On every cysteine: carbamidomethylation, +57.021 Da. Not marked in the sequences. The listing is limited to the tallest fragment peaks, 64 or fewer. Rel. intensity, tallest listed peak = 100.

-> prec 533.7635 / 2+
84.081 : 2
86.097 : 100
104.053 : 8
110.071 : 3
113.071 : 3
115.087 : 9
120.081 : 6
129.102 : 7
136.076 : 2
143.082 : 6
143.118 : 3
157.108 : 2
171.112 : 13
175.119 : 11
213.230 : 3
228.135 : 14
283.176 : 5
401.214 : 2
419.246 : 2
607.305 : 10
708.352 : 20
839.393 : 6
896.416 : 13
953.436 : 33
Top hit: IGGMTGMLMR
Confidence: very high
Runners-up: n/a
PTMs: none | Molecular formula: C43H79N13O12S3 | Monoisotopic mass: 1065.5133 Da | Mass error: -0.8 ppm | Cleavages seen: 7 of 9 | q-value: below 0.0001 | Protein match: SufE family protein (NMQ05_08520, A0ACD4BAV3) | Location: 125-134 | Order taken from the database: G6-M7, L8-M9
Marked peaks:
ion	m/z
immonium L/I	86.10
y9	953.44
y6	708.35
b3	228.14
b2	171.11
y8	896.42
y1	175.12
y5	607.31
immonium M	104.05
y7	839.39
a2	143.12
y3	419.25
y1-18	157.11

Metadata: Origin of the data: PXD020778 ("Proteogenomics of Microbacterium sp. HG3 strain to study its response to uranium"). Sample: Microbacterium sp. The sample: strain: HG3. Digested with trypsin. Mass spectrometer: Q Exactive HF.